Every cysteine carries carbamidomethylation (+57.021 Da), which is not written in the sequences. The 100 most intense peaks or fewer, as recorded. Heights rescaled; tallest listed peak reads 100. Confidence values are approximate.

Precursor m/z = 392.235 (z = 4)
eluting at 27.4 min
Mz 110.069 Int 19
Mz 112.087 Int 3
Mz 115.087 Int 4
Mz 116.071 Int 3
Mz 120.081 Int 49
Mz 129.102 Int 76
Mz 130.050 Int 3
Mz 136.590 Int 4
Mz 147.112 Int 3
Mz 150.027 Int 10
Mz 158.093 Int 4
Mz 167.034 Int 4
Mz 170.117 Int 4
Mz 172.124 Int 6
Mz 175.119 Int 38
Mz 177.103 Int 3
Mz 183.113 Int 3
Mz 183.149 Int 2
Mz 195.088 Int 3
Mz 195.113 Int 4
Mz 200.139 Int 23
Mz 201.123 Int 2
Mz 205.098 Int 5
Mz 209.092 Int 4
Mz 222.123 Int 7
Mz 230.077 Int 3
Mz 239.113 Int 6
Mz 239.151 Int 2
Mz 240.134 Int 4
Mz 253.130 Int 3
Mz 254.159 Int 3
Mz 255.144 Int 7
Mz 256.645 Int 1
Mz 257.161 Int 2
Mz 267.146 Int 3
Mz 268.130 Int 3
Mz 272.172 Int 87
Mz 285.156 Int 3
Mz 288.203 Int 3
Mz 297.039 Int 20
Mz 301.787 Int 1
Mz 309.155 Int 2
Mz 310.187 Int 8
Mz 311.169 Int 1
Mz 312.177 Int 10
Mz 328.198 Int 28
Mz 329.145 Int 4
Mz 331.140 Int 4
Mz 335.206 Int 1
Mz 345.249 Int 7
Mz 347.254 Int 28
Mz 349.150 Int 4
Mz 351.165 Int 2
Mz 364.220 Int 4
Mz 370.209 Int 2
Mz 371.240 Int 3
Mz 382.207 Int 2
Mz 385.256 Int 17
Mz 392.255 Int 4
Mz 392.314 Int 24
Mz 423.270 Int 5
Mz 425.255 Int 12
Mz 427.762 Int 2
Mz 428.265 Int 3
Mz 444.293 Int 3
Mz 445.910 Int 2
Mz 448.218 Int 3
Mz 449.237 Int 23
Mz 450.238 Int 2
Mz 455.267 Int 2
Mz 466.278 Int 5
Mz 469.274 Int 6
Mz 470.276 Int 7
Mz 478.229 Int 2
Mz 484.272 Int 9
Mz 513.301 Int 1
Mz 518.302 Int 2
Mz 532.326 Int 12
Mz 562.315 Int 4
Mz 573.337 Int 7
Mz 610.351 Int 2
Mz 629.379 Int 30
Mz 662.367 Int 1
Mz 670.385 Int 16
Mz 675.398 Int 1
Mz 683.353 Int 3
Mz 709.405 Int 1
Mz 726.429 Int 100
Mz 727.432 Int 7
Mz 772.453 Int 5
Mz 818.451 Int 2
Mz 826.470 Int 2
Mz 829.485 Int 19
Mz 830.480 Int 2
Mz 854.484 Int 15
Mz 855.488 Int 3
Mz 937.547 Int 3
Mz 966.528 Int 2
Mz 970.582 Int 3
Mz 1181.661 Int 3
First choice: AKQPSTVKPPFIPR
Certainty: 99%
Calculated mass: 1564.9089 Da | Bond coverage: 11 of 13 | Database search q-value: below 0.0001 | Source protein: Peptidase C15, pyroglutamyl peptidase I-like protein (SMACR_05193, A0A8S8ZQV3) | Taxon: Sordaria macrospora | Neutral mass: 1564.911 Da | Order taken from the database: A1-K2, T6-V7
Peak identities: [(112.087, "imm(R-17)"), (120.081, "imm(F)"), (136.590, "y2^2"), (158.093, "y1-17"), (175.119, "y1"), (183.113, "b2-17"), (195.113, "int(PP)"), (200.139, "b2"), (201.123, "int(TV)"), (254.159, "y2-18"), (255.144, "y2-17"), (256.645, "b5^2"), (257.161, "int(KQ)"), (272.172, "y2"), (310.187, "b3-18"), (311.169, "b3-17"), (328.198, "b3"), (385.256, "y3"), (425.255, "b4"), (427.762, "y7^2"), (455.267, "int(PPFI)"), (469.274, "b9^2"), (470.276, "int(KPPF)"), (513.301, "int(PSTVK)"), (532.326, "y4"), (610.351, "int(PSTVKP)"), (629.379, "y5"), (709.405, "y6-17"), (726.429, "y6"), (727.432, "y6 13C"), (937.547, "b9"), (1181.661, "b11")]

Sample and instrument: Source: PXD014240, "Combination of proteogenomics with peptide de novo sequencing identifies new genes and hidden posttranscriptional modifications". Species of origin: Sordaria macrospora. Experimental condition: strain: R19027 (wild type); genotype: wild type; genome: PRJNA391581; material: mycelium; time: 7 days; medium: BMM liquid medium; method: trypsin digestion, pH 8. enzyme=trypsin.